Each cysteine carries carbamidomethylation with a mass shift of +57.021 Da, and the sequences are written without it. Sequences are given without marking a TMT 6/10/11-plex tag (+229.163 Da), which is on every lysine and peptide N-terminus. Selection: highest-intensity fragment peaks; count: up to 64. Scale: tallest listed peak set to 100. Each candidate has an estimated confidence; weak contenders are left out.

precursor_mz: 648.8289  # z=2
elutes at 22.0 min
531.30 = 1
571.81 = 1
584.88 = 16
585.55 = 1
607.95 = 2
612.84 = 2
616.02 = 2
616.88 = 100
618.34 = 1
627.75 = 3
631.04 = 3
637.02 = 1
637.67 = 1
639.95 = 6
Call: M(+15.99)M(+15.99)LEEQVR
P(correct): 0.90
Could also be: none in contention
Formula: C50[13C]4H94N13[15N]O18S2 | Calculated monoisotopic mass: 1295.6416 Da | Precursor error: +1.2 ppm | Share of listed intensity explained: 4% | Bond coverage: 0 of 7 | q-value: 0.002 | Order not fixed by the main ion series: M1-R8
Fragment assignments:
* 639.95 = precursor-H2O(2+)

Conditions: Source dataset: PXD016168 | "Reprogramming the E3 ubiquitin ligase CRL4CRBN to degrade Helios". Derived from Homo sapiens. Experimental condition: run type: fraction series; strain: Jurkat; material: cells; health: T-cell acute lymphoblastic leukemia cell line; time: 4 hours; tmt channels: vehicle (DMSO) x3, ALV1 1 µM, ALV2 1 µM; fraction: 11. The digest was prepared with trypsin. For these measurements the instrument was Orbitrap Fusion Lumos and fragmentation was done by CID. MS2 resolution: low (0.5 m/z tolerance).